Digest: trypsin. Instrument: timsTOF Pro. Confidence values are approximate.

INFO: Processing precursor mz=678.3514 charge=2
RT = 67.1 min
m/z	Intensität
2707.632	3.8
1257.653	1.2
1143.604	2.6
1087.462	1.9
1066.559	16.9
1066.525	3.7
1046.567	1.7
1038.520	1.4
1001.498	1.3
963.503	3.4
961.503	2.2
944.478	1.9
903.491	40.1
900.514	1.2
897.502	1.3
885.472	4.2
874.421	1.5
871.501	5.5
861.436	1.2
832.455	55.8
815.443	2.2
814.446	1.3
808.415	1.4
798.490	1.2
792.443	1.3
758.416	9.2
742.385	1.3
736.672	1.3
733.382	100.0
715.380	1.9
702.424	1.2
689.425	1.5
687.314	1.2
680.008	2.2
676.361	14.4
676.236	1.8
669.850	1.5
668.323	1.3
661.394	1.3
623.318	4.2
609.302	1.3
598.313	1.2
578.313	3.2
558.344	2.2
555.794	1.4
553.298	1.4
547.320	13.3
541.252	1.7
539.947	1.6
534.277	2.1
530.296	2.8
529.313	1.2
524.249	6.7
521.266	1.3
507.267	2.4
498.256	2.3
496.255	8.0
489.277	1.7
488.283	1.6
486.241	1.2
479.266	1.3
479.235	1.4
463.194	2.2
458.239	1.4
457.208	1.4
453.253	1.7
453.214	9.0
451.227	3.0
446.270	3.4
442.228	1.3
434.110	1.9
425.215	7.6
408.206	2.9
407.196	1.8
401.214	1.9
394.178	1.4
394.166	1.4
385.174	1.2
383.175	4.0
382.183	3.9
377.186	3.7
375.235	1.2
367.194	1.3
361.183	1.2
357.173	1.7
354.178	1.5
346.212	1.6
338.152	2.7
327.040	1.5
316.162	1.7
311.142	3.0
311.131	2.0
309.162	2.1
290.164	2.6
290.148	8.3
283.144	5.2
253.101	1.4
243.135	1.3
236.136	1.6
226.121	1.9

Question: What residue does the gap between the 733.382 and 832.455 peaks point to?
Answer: Gap: 99.073 | Match: valine (V) | Residue mass: 99.068

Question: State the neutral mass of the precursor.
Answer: 1354.688 Da, i.e. (m/z − 1.00728) × 2.

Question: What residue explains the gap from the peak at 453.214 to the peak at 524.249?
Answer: The step is 71.035; alanine (A) has residue mass 71.037 and matches it.

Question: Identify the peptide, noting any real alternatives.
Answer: {"AAFYAVGETALSR": "confident"}

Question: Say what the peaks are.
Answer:
m/z 290.148: b3
m/z 357.173: int(AVGE)
m/z 367.194: y7++
m/z 375.235: y3
m/z 425.215: a4
m/z 446.270: y4
m/z 453.214: b4
m/z 496.255: a5
m/z 524.249: b5
m/z 529.313: y5-H2O
m/z 530.296: y5-NH3
m/z 547.320: y5
m/z 598.313: y11-H2O++
m/z 623.318: b6
m/z 669.850: prec-NH3++
m/z 676.361: y6
m/z 715.380: y7-H2O
m/z 733.382: y7
m/z 814.446: y8-H2O
m/z 832.455: y8
m/z 885.472: y9-H2O
m/z 903.491: y9
m/z 1066.559: y10

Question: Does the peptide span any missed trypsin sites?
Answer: None.